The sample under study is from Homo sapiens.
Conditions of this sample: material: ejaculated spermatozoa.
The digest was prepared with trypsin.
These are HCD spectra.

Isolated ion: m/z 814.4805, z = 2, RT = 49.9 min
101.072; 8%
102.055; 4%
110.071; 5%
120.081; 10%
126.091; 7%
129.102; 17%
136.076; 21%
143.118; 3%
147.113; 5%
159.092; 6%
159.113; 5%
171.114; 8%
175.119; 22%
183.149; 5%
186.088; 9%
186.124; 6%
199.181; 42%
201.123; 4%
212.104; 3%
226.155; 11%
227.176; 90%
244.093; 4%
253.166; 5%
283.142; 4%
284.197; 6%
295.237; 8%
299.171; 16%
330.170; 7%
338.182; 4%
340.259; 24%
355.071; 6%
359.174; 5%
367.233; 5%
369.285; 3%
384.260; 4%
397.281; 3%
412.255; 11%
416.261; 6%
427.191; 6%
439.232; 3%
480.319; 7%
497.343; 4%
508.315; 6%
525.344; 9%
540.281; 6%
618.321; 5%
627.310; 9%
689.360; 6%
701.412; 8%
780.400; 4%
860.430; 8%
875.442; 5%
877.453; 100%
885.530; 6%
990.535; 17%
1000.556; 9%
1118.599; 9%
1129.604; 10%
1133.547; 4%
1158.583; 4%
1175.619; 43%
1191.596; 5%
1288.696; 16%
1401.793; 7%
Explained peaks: 175.12 [y1], 338.18 [y2], 780.40 [y6], 877.45 [y7], 439.23 [y7++], 990.54 [y8], 1118.60 [y9], 1175.62 [y10], 1288.70 [y11], 1401.79 [y12], 227.18 [b2], 340.26 [b3], 860.43 [y7-NH3], 1158.58 [y10-NH3], 199.18 [a2], 143.12 [internal LG-CO], 171.11 [internal LG], 186.09 [internal GQ], 212.10 [internal PN], 284.20 [internal LLG], 299.17 [internal LGQ], 397.28 [internal LLLG], 412.26 [internal LLGQ], 427.19 [internal PNTN], 540.28 [internal PNTNI], 101.07 [imm Q], 136.08 [imm Y]
Assignment: ILLLGQIPNTNIYR
Probability: 99%
Modifications: none; Formula: C75H126N20O20; Calculated mass: 1626.9457 Da; Precursor error: +0.4 ppm; Matched intensity: 68%; From protein: Testis anion transporter 1 (SLC26A8, Q96RN1); Residues: 526-539; Order not shown by the fragments: N9-I12